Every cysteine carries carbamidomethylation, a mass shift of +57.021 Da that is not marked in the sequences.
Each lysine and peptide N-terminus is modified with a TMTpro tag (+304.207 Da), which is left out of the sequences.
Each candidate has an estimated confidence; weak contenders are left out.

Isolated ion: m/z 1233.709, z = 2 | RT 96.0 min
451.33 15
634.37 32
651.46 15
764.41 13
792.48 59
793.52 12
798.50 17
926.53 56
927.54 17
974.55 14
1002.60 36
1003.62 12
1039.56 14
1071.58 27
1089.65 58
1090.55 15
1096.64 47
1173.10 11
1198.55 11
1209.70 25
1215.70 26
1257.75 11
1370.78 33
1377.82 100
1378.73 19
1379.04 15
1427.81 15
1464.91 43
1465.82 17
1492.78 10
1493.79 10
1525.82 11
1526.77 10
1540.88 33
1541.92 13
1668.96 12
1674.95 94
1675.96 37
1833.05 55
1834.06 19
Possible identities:
  LTDGTPLSPALGIGAFAEK: near certain, 99%
Modified residues: only the fixed ones | Molecular formula: C100[13C]14H186N22[15N]4O33 | Monoisotopic mass: 2465.4027 Da | Matched intensity: 90% | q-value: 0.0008 | Protein match: Formaldehyde dehydrogenase MscR, NAD/mycothiol-dependent / S-nitrosomycothiol reductase MscR (KY5_1139, A0A291Q3T2) | Residues: 119-137 | Specificity: one end was not made by the enzyme | Order not fixed by the main ion series: L1-D3, G4-T5, P6-L7, P9-A10, G14-A15, A17-E18
Interpreted peaks: 1377.82 -> y11, 1674.95 -> y14, 792.48 -> b5, 1089.65 -> b8, 926.53 -> y6, 1833.05 -> y16, 1096.64 -> y8, 1464.91 -> y12, 1675.96 -> y14 M+1, 1002.60 -> b7, 1540.88 -> b13, 1370.78 -> b11, 634.37 -> b3, 1071.58 -> b8-H2O, 1209.70 -> y9, 1834.06 -> y16 M+1, 1378.73 -> y11 M+1, 1465.82 -> y12 M+1, 927.54 -> y6 M+1, 798.50 -> y4, 451.33 -> y1, 651.46 -> y3, 1427.81 -> b12, 1090.55 -> b8 M+1, 974.55 -> a7 or y17²⁺, 1039.56 -> y7, 764.41 -> a5, 1541.92 -> b13 M+1, 1668.96 -> b15, 793.52 -> b5 M+1, 1003.62 -> b7 M+1, 1257.75 -> b10

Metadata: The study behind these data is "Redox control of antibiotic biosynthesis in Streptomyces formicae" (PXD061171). Species of origin: Streptomyces formicae. Sample conditions: material: whole-cell biomass; medium: SFM agar; time: 5 days growth. Proteins were proteolysed with trypsin. The peptide ions were fragmented by CID; the mass spectrometer was Orbitrap Eclipse. Fragments were measured at unit resolution, so match them within 0.5 m/z.